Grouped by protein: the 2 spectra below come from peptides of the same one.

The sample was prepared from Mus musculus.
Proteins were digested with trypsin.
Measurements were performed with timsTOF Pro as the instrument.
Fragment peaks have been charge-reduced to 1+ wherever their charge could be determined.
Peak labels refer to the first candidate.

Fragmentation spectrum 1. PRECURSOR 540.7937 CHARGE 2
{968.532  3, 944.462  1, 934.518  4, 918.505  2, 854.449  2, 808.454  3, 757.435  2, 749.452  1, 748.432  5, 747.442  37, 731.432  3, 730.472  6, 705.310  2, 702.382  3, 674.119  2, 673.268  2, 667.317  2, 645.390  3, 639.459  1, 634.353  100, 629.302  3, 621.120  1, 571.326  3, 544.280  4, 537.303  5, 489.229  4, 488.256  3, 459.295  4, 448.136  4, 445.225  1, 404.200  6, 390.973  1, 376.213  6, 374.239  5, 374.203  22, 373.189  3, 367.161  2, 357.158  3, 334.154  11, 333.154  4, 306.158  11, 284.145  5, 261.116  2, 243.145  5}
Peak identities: y3 +INK at 374.239 | y4 +Y at 537.303 | y5 +P at 634.353 | y6 +I at 747.442 | b2 +FW at 334.154 | y2-H2O at 243.145 | a2 at 306.158
Peptide: FWIPYINK [high]

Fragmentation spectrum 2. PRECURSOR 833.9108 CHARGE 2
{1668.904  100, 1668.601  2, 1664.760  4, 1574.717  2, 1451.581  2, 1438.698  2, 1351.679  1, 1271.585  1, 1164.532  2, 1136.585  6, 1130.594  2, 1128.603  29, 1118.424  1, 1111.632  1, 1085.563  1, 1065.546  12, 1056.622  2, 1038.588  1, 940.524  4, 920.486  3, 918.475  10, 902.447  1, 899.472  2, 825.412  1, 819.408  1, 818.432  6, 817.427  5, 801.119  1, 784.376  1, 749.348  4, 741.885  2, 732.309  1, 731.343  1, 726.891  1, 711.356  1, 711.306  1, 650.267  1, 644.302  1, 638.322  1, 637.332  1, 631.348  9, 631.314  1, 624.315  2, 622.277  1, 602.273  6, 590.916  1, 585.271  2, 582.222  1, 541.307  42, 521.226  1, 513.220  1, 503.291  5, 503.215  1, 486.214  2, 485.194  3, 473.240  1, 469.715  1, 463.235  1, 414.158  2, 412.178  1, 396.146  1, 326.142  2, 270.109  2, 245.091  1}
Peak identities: y4 at 503.291 | y5 +Q at 631.348 | y6 +W at 817.427 | y7 +T at 918.475 | y8 +F at 1065.546 | y9 +A at 1136.585 | y11 +SQ at 1351.679 | y12 +S at 1438.698 | y13++ +E at 784.376 | b6 at 602.273 | b7 +F at 749.348 | b10 +TWQ at 1164.532 | y10-NH3++ at 624.315 | b7-H2O at 731.343 | b7-NH3 at 732.309
Peptide: VESSQAFTWQSQLR [high]

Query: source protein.
Dynein axonemal heavy chain 17 (Dnah17, Q69Z23).